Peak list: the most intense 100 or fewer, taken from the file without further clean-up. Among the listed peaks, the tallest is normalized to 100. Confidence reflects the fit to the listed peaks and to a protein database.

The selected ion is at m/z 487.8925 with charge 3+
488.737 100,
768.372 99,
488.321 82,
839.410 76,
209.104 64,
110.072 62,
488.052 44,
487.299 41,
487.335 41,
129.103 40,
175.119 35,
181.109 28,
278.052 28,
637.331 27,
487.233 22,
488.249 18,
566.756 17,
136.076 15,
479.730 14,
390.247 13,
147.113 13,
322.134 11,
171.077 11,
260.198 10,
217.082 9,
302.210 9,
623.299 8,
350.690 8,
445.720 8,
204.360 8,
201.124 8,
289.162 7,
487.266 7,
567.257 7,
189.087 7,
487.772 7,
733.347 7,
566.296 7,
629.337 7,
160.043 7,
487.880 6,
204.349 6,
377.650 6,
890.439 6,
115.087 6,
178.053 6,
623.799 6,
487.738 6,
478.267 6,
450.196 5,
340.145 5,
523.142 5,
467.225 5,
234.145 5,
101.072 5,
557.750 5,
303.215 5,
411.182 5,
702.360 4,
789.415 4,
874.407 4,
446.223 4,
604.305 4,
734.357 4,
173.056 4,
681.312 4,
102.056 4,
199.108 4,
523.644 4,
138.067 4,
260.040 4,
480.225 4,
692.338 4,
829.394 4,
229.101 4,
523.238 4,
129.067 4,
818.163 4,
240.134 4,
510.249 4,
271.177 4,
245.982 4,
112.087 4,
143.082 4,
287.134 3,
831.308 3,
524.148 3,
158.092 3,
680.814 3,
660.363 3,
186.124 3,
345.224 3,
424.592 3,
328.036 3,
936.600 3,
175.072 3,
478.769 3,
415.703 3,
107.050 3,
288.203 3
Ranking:
1) TDLSSEHFSHSSK	near certain
Monoisotopic mass: 1460.6532 Da
Precursor mass error: +1.7 ppm
Matched intensity: 17%
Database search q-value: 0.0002
Observed mass: 1460.656 Da
Interpreted peaks:
m/z 102.06: Imm-E
m/z 110.07: Imm-H
m/z 129.10: y1-H2O
m/z 147.11: y1
m/z 189.09: a2
m/z 217.08: b2
m/z 234.15: y2
m/z 450.20: b8-H2O++
m/z 479.73: y8++
m/z 523.24: y9++
m/z 557.75: y10-H2O++
m/z 566.76: y10++
m/z 567.26: y10++ isotope
m/z 623.30: y11++
m/z 623.80: y11++ isotope
m/z 680.81: y12++
m/z 681.31: y12++ isotope
m/z 692.34: y6
m/z 829.39: y7
Likely also present: HAMAVYER [z=2] - y1 175.12, b2 209.10, b3 340.15, b4 411.18, y3 467.23, b5 510.25, y4 566.30, y5 637.33, y6 768.37, y7 839.41

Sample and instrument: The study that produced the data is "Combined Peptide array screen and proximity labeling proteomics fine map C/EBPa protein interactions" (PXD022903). The origin of the sample is Homo sapiens. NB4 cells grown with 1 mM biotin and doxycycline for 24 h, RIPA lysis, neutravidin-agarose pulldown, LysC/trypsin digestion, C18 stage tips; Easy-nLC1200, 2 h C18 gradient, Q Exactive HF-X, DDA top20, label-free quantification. Sample conditions: strain: NB4; material: cells; extract: neutravidin pulldown of biotinylated proteins; method: BioID, label-free DDA, Q Exactive HF-X. The protease here was trypsin. Fragment ions were generated by HCD.